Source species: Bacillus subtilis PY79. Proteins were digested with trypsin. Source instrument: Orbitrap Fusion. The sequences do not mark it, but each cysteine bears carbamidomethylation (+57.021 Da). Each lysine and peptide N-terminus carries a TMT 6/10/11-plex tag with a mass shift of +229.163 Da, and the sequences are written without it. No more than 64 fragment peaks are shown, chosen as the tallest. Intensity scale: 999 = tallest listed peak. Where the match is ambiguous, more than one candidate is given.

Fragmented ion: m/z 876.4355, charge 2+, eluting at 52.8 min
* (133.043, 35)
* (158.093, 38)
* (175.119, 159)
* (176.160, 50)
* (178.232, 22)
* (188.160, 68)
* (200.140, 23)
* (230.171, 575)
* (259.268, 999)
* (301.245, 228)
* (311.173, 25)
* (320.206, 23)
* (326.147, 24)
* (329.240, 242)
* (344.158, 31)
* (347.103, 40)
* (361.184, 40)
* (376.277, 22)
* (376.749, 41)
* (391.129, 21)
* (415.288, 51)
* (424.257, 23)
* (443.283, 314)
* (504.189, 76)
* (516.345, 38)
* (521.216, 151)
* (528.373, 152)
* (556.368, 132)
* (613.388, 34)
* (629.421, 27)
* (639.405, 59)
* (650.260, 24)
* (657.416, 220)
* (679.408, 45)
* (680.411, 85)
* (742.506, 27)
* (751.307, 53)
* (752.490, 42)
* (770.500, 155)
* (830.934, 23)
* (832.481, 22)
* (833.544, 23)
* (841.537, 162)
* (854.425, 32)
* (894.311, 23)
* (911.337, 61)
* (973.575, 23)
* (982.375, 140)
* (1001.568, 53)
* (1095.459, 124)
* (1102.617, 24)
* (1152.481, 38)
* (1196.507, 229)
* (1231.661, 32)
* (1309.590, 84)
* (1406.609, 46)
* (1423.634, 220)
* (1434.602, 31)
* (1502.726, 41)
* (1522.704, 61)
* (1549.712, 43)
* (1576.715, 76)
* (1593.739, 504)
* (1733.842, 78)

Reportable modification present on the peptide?
No, nothing to report.

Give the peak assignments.
y1 +R (175.119); y3 +GE (361.184); y4 +C (521.216); y5 +E (650.260); y6 +T (751.307); y7 +C (911.337); y8 +A (982.375); y9 +L (1095.459); y10 +T (1196.507); y11 +I (1309.590); y12 +N (1423.634); b1 +V (329.240); b2 +N (443.283); b3 +I (556.368); b4 +T (657.416); b5 +L (770.500); b6 +A (841.537); b7 +C (1001.568); b8 +T (1102.617); b9 +E (1231.661); y1-17 (158.093); y3-17 (344.158); y4-17 (504.189); y7-17 (894.311); y12-17 (1406.609); b4-18 (639.405); b5-18 (752.490); a1 (301.245); a2 (415.288); a3 (528.373); a4 (629.421); a5 (742.506); a7 (973.575); int ECG (347.103); int CTE (391.129); C(cam) immonium (133.043); intact tag (230.171)

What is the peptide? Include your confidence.
VNITLACTECGER, 99%

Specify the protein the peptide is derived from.
Large ribosomal subunit protein bL33A (rpmGA, P56849), residues 3 to 15.

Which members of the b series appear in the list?
b1, b2, b3, b4, b5, b6, b7, b8 and b9.

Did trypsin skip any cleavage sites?
It has none.

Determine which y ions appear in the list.
y1, y3, y4, y5, y6, y7, y8, y9, y10, y11 and y12.